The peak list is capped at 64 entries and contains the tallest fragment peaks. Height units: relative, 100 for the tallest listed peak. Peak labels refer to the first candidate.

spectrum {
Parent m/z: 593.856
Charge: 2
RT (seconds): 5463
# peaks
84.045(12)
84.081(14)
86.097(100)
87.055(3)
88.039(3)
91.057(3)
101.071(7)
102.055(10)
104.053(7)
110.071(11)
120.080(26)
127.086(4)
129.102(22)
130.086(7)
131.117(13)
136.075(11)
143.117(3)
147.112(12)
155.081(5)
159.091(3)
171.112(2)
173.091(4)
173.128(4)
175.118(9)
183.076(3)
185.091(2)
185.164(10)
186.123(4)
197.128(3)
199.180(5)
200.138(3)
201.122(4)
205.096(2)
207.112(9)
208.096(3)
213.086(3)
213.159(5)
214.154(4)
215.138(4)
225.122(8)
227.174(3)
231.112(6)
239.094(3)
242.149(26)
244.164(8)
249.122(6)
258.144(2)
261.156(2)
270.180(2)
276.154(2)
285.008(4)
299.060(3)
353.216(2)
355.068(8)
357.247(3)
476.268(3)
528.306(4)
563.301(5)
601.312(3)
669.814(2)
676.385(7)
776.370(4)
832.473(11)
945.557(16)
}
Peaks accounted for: 147.112 y1+, 276.154 y2+, 476.268 y4+, 563.301 y5+, 676.385 y6+, 832.473 y8+, 945.557 y9+, 242.149 b2+, 129.102 y1-H2O+, 130.086 y1-NH3+, 258.144 y2-H2O+, 528.306 y10-H2O++, 225.122 b2-NH3+, 214.154 a2+, 143.117 int LG-CO, 171.112 int LG, 173.128 int LS-CO, 185.164 int VL-CO, 201.122 int LS, 213.159 int VL, 270.180 int LGV, 84.045 Imm-E-H2O, 84.081 Imm-K-NH3, 86.097 Imm-L/I, 101.071 Imm-Q, 102.055 Imm-E
Proposed sequence: IQLGVLSTVEK
Chance of being right: 0.99
Close rivals: -
Mods: none
Chemical formula: C53H95N13O17
Theoretical neutral mass: 1185.6969 Da
Intensity explained: 60%
Cleavages seen: 7 of 10
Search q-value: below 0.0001
From protein: DENN domain containing 4C (DENND4C, A0A671YX40)
Position in protein: 287-297
Organism: Sparus aurata

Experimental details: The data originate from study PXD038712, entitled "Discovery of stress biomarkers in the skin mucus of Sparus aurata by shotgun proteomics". The material is from Sparus aurata. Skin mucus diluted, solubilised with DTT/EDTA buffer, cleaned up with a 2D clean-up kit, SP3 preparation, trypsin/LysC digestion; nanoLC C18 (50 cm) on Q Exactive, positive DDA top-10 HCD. Sample details: material: skin mucus; treatment: hypoxia. Digestion was done with trypsin. Recorded on Q Exactive.